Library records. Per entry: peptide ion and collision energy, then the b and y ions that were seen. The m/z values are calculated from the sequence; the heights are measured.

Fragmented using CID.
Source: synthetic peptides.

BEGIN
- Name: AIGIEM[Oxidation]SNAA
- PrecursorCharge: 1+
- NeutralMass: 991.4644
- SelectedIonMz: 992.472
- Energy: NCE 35
355.234   1 b4 | 484.277   1 b5 | 509.202   8 y5 | 631.312   18 b6 |
638.245   6 y6 | 718.344   10 b7 | 751.329   3 y7 | 808.351   22 y8 |
832.387   21 b8 | 903.424   100 b9 | 921.435   10 y9
END

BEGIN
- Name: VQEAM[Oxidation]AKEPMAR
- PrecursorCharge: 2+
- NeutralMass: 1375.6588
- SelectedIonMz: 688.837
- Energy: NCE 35
228.134   5 b2 | 357.177   5 b3 | 474.249   100 y4 | 475.233   26 y8^2+ |
500.742   5 b9^2+ | 510.752   37 y9^2+ | 566.262   16 b10^2+ | 575.249   32 b5 |
603.292   47 y5 | 639.302   26 y11^2+ | 646.286   11 b6 | 731.387   26 y6 |
774.381   11 b7 | 802.424   26 y7 | 903.424   37 b8 | 949.459   16 y8 |
1020.497   16 y9 | 1149.539   26 y10
END

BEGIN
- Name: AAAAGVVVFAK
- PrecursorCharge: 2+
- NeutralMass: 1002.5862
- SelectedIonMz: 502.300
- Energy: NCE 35
143.081   2 b2 | 147.113   4 y1 | 214.119   21 b3 | 218.150   6 y2 |
285.156   30 b4 | 342.177   13 b5 | 360.226   1 y7^2+ | 365.218   23 y3 |
431.263   26 y9^2+ | 441.246   32 b6 | 464.287   26 y4 | 466.782   9 y10^2+ |
540.314   23 b7 | 563.355   51 y5 | 639.382   21 b8 | 662.424   19 y6 |
719.445   100 y7 | 786.451   9 b9 | 790.482   33 y8 | 857.488   20 b10 |
861.519   46 y9 | 932.556   1 y10
END

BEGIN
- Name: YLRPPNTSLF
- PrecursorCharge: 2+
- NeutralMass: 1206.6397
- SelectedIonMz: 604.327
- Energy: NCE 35
277.155   3 b2 | 279.170   6 y2 | 433.256   30 b3 | 465.246   10 b8^2+ |
521.788   100 b9^2+ | 522.795   32 y9^2+ | 530.309   3 b4 | 581.293   9 y5 |
741.404   3 b6 | 775.398   24 y7 | 842.452   3 b7 | 929.484   12 b8 |
931.500   9 y8 | 1042.568   12 b9
END

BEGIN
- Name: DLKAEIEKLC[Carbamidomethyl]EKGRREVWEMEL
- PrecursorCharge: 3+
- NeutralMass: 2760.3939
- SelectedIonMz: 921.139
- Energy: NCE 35
428.250   4 b4 | 557.293   2 b5 | 652.824   3 y10^2+ | 670.377   2 b6 |
707.307   1 y5 | 716.872   11 y11^2+ | 781.393   3 y12^2+ | 799.420   3 b7 |
806.375   2 y6 | 835.948   2 b14^2+ | 861.409   6 y13^2+ | 978.520   3 b16^2+ |
981.998   19 y15^2+ | 1028.054   3 b17^2+ | 1046.519   22 y16^2+ | 1091.519   1 y8 |
1103.061   33 y17^2+ | 1121.094   2 b18^2+ | 1167.583   46 y18^2+ | 1185.615   7 b19^2+ |
1203.101   100 y19^2+ | 1267.149   16 y20^2+ | 1315.657   2 b21^2+ | 1329.672   2 b11
END